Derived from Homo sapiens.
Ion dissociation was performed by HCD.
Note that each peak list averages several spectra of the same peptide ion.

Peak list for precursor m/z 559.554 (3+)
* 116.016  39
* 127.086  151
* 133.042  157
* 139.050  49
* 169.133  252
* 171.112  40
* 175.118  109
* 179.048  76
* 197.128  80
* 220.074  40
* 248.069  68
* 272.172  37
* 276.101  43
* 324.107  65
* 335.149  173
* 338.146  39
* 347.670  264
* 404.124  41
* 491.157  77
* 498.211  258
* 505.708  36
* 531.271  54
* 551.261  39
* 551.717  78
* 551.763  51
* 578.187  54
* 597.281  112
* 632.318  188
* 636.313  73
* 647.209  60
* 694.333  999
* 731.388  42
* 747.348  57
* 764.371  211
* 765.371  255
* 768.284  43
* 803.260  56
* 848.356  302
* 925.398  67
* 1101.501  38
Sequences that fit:
  SC[+57.0215]DQSSSC[+57.0215]APVYC[+57.0215]R: 0.99
Calculated monoisotopic mass: 1675.6389 Da
Bonds covered: 10 of 13
From protein: Keratin-associated protein 9-4 (KRTAP9-4, Q9BYQ2)
Residues: 89-102
Species: Homo sapiens
Peak assignments: imm C(cam) 133.042; int PV-CO 169.133; y1 175.118; int PV 197.128; a2 220.074; b2 248.069; y2 335.149; y5++ 347.670; int C[+57.0215]DQ 404.124; b4 491.157; y3 498.211; b5 578.187; y4 597.281; b6-H2O 647.209; y5 694.333; y6 765.371; y7 925.398